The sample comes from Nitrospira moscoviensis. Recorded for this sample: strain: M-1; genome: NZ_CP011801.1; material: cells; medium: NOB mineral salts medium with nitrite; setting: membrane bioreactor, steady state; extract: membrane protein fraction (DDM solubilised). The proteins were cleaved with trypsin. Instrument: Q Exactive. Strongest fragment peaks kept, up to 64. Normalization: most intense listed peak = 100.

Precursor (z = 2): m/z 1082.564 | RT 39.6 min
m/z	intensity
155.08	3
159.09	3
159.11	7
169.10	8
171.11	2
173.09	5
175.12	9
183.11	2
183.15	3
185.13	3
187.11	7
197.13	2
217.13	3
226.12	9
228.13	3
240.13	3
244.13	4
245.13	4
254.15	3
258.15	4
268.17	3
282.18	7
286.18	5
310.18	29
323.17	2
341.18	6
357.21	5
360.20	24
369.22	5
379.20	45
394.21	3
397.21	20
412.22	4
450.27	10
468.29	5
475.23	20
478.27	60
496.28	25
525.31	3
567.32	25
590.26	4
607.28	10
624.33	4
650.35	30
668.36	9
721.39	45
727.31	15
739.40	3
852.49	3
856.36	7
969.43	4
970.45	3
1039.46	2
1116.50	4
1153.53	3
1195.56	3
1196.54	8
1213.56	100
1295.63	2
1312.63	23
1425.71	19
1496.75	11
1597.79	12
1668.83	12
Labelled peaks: 155.08 int(AT-H2O); 159.11 int(VS-CO); 169.10 int(VS-H2O); 171.11 int(VA); 173.09 int(AT); 175.12 y1; 183.11 a2; 185.13 int(AL); 187.11 int(VS); 197.13 int(VP); 217.13 int(PF-CO); 226.12 int(ATA-H2O); 240.13 int(SVA-H2O); 244.13 int(ATA); 245.13 int(PF); 258.15 int(SVA); 268.17 int(VVS-H2O); 282.18 a3; 286.18 int(VVS); 310.18 b3; 357.21 int(VSVA); 360.20 y3; 369.22 a4; 379.20 b4-H2O; 397.21 b4; 468.29 a5; 475.23 y4; 478.27 b5-H2O; 496.28 b5; 567.32 b6; 590.26 y5; 607.28 y10++; 650.35 b7-H2O; 668.36 b7; 721.39 b8-H2O; 727.31 y6; 739.40 b8; 852.49 b9; 856.36 y7; 969.43 y8; 1116.50 y9; 1196.54 y10-NH3; 1213.56 y10; 1312.63 y11; 1425.71 y12; 1496.75 y13; 1597.79 y14; 1668.83 y15
ID: (pyro)-QVVSVATALVPFLEHDDANR (0.90)
Molecular formula: C96H150N26O31
Theoretical neutral mass: 2163.0960 Da
Source protein: DNA-directed RNA polymerase subunit beta (rpoB, A0A0K2GAJ6)
Position in protein: 666-685
Observed mass: 2163.113 Da